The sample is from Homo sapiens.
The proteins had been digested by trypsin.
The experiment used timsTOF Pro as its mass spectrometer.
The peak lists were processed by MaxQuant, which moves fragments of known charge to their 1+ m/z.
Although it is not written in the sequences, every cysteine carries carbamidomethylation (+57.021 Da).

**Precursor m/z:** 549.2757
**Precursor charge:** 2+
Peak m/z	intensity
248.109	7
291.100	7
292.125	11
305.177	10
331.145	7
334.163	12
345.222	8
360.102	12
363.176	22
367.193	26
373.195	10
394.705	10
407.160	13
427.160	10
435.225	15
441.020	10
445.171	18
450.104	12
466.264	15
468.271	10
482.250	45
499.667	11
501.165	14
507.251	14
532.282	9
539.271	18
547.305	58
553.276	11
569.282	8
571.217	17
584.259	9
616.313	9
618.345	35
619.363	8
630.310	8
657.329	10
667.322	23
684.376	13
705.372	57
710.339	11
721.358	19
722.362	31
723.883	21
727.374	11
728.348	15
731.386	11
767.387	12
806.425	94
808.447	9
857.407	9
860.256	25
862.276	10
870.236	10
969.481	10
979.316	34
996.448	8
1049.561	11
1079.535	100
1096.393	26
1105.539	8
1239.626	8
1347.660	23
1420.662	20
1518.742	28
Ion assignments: 305.177 -> y(3)+, 547.305 -> y(5)+, 618.345 -> y(6)+, 705.372 -> y(7)+, 806.425 -> y(8)+, 969.481 -> y(9)+, 292.125 -> b(2)+, 394.705 -> y(8)-H2O++
Match: QYTSAIEGTK - very high
Mass error: -2.9 ppm
Protein: Caldesmon (CALD1, Q05682)
Position in protein: 681-690
Measured neutral mass: 1096.537 Da
Specificity: one end was not made by the enzyme